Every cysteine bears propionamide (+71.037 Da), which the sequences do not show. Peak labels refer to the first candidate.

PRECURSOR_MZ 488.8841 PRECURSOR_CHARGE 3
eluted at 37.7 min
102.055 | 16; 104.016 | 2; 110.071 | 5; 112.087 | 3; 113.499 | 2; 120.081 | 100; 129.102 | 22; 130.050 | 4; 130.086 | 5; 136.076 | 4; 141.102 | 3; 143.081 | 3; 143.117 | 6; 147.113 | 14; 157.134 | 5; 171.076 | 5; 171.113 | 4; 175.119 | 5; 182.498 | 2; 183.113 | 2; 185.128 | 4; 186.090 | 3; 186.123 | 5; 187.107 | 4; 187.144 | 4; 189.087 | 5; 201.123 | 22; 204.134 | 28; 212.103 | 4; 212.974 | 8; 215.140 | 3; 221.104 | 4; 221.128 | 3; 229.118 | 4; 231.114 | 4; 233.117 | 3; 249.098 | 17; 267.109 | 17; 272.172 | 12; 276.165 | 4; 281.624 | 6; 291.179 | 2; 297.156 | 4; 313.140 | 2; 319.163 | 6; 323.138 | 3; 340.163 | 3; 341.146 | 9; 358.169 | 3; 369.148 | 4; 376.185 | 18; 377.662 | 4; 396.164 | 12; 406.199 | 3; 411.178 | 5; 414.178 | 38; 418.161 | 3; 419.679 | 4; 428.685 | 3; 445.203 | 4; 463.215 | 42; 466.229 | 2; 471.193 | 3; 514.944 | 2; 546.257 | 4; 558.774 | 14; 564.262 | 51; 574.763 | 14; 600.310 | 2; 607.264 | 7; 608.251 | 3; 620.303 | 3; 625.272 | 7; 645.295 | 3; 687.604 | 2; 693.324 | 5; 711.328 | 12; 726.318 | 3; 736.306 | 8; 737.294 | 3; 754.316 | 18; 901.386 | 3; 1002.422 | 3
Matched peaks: {"120.081": "immonium F", "564.262": "y6", "463.215": "y5", "414.178": "b3", "204.134": "y2", "129.102": "y1-H2O", "754.316": "b6", "376.185": "y4", "249.098": "b2-H2O", "267.109": "b2", "102.055": "a1", "147.113": "y1", "396.164": "b3-H2O", "711.328": "y7", "341.146": "int(PNE)", "736.306": "b6-H2O", "625.272": "b5", "607.264": "b5-H2O", "319.163": "y3", "110.071": "immonium H", "130.086": "y1-NH3", "171.076": "int(TS-H2O)", "186.123": "y2-H2O", "189.087": "int(TS)", "693.324": "y7-H2O", "445.203": "y5-H2O", "377.662": "b6^2", "187.107": "y2-NH3", "369.148": "b6-NH3^2", "546.257": "y6-H2O", "212.103": "int(PN)", "1002.422": "b8", "608.251": "b5-NH3", "737.294": "b6-NH3", "901.386": "b7", "726.318": "a6", "358.169": "y4-H2O", "313.140": "b5^2"}
Putative IDs:
  EHFPNEFTSGDGK (99%)
PTMs: none
Mass error: -0.9 ppm
Share of listed intensity explained: 71%
Residues whose order the peaks leave open: E1-H2, P4-N5

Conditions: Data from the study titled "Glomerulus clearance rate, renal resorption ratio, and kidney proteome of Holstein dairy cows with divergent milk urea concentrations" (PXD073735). Taxonomy: Bos taurus. Sample conditions: strain: German Holstein; material: kidney cortex and medulla; medium: total mixed ration, 15% crude protein. The proteins had been digested by trypsin. Analysis was carried out on Q Exactive HF.